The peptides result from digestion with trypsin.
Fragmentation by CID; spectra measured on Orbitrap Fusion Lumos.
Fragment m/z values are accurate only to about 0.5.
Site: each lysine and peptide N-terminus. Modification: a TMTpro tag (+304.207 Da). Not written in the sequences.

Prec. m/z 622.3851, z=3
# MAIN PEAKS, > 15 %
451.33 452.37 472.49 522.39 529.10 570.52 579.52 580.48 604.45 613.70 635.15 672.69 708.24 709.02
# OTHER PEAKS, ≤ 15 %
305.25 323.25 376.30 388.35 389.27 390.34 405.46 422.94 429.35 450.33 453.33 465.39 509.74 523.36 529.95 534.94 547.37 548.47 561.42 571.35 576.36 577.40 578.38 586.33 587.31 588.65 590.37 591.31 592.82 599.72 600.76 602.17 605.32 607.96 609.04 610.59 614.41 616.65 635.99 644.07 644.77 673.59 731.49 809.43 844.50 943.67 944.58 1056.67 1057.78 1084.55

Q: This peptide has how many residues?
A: The peptide is 13 residues long.

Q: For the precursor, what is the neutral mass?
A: 1864.133 Da, found by subtracting 1.00728 from the m/z and multiplying the difference by 3.

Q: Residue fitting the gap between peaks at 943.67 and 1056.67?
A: The interval measures 113.00 and matches leucine or isoleucine (L/I), residue mass 113.08.

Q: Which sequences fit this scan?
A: ALGANLVLTEGAK
Conf.: 0.99

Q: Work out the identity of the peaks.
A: b1 = 376.30, y1 = 451.33, b7 2+ = 472.49, y2 = 522.39, y2 isotope = 523.36, b8 2+ = 529.10, b9-H2O 2+ = 570.52, b9 2+ or y3 = 579.52, parent-H2O 3+ = 616.65, b10-H2O 2+ = 635.15, b10 2+ = 644.07, b11 2+ = 672.69, b12 2+ or y4 = 708.24, b5 = 731.49, y5 = 809.43, b6 = 844.50, b7 = 943.67, b7 isotope = 944.58, b8 = 1056.67, b8 isotope = 1057.78

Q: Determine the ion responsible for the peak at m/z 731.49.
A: The peak at m/z 731.49 is assigned to b5, which represents the first 5 residues (ALGAN), charge 1+.

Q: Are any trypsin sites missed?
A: None present.

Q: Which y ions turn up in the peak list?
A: y1, y2 and y5.

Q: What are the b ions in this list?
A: b1, b5, b6, b7, b8, b10 and b11.